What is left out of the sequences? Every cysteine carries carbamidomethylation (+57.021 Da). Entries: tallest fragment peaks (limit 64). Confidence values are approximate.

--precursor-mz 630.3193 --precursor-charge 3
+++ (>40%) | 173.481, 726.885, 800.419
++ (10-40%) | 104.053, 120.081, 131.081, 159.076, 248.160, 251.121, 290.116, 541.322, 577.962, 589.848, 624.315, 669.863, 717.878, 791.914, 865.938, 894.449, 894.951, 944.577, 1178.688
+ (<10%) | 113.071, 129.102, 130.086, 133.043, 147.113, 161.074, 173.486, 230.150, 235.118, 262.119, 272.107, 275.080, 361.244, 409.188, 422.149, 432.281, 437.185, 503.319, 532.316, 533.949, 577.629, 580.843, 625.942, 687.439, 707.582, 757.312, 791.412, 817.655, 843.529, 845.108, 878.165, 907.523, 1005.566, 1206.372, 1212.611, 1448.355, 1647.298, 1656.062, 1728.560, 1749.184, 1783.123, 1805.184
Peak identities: y15^2+ at 800.419; y14^2+ at 726.885; y17^2+ 13C at 894.951; y16^2+ at 865.938; y12^2+ at 589.848; b2 at 159.076; y17^2+ at 894.449; y12 at 1178.688; Imm-F at 120.081; y2 at 248.160; y13^2+ at 669.863; Imm-M at 104.053; y15-H2O^2+ 13C at 791.914; a2 at 131.081; y10 at 944.577; b3 at 290.116; parent-H2O^3+ at 624.315; y11^2+ at 541.322; y14-H2O^2+ at 717.878; y5 at 503.319; y11-H2O^2+ at 532.316; y3 at 361.244; y15-H2O^2+ at 791.412; y1 at 147.113; y7 at 687.439; y16^3+ at 577.629; PH internal at 235.118; y1-H2O at 129.102; y12-H2O^2+ at 580.843; a3 at 262.119; y9 at 843.529; FNC internal at 422.149; y4 at 432.281; y1-NH3 at 130.086; Imm-C(cam) at 133.043; b3-H2O at 272.107; NC internal at 275.080; y15^3+ at 533.949; b4 at 437.185; a4 at 409.188; y2-H2O at 230.150
Putative peptide: TGMFNCPHTGVALAALTK, 0.99
Elemental formula: C82H133N23O24S2; Matched intensity: 75%; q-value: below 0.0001; From protein: threonine synthase (CHLRE_10g451900v5, A8HZZ1); Location: 414-431; Measured neutral mass: 1887.936 Da

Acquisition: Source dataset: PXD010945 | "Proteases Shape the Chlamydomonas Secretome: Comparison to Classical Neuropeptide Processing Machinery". Material from Chlamydomonas reinhardtii was analysed. Sample details: material: soluble secretome of mating gametes; extract: SDS-PAGE gel slice, tryptic digest. Digest: trypsin. Which instrument and fragmentation? Orbitrap Fusion and HCD.